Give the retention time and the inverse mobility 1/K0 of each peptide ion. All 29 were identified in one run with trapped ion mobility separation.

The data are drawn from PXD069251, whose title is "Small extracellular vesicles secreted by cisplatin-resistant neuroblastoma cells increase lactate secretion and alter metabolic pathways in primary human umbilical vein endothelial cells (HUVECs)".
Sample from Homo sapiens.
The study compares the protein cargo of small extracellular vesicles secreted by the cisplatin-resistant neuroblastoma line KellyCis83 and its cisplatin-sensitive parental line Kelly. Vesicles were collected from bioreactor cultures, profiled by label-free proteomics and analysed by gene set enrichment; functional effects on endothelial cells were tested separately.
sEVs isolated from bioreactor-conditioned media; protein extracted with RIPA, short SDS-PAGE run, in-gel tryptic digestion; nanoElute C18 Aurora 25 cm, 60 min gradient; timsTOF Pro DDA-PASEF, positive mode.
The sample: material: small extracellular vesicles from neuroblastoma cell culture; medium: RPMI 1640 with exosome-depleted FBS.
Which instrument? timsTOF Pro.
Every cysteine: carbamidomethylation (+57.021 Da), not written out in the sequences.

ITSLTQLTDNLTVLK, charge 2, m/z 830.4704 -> 1/K0 1.115, RT 46.3 min
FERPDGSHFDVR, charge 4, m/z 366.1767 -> 1/K0 0.746, RT 17.4 min
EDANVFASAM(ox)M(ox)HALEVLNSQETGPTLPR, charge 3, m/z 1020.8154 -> 1/K0 1.071, RT 48.8 min
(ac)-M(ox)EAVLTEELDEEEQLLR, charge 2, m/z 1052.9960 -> 1/K0 1.259, RT 57.5 min
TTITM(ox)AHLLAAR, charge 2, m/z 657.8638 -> 1/K0 0.988, RT 20.3 min
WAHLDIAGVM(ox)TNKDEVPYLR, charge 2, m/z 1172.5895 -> 1/K0 1.310, RT 36.4 min
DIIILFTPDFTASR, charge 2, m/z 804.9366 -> 1/K0 1.050, RT 55.5 min
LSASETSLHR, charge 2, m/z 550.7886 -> 1/K0 0.880, RT 11.3 min
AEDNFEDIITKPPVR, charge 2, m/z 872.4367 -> 1/K0 1.115, RT 33.7 min
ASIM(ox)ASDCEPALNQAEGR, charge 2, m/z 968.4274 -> 1/K0 1.127, RT 21.9 min
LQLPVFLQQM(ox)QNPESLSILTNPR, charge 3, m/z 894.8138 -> 1/K0 1.107, RT 53.6 min
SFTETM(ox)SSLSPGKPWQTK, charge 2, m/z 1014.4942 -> 1/K0 1.190, RT 24.8 min
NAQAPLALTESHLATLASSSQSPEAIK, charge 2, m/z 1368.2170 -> 1/K0 1.405, RT 39.7 min
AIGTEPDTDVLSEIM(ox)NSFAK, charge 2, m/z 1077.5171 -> 1/K0 1.261, RT 50.0 min
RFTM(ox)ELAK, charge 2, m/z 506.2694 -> 1/K0 0.880, RT 11.0 min
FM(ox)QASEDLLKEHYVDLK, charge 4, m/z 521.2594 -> 1/K0 0.825, RT 30.2 min
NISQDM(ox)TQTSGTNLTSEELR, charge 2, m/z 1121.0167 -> 1/K0 1.190, RT 24.0 min
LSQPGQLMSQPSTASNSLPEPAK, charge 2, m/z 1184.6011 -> 1/K0 1.273, RT 27.2 min
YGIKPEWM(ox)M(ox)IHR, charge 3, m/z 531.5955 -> 1/K0 0.833, RT 21.6 min
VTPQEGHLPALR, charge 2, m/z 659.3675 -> 1/K0 0.974, RT 19.6 min
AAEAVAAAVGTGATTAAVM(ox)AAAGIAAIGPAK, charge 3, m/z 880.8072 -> 1/K0 1.195, RT 51.3 min
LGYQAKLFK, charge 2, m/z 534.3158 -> 1/K0 0.912, RT 28.8 min
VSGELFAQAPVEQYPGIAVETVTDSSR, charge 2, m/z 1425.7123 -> 1/K0 1.385, RT 48.2 min
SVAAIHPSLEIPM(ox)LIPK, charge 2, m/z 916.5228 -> 1/K0 1.184, RT 43.0 min
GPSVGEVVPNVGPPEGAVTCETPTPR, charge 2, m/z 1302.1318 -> 1/K0 1.288, RT 35.6 min
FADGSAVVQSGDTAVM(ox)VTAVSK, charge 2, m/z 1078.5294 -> 1/K0 1.226, RT 31.6 min
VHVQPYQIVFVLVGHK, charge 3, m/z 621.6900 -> 1/K0 0.915, RT 44.3 min
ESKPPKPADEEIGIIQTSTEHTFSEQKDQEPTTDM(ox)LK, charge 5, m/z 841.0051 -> 1/K0 1.031, RT 30.7 min
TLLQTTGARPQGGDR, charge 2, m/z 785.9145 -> 1/K0 1.064, RT 13.8 min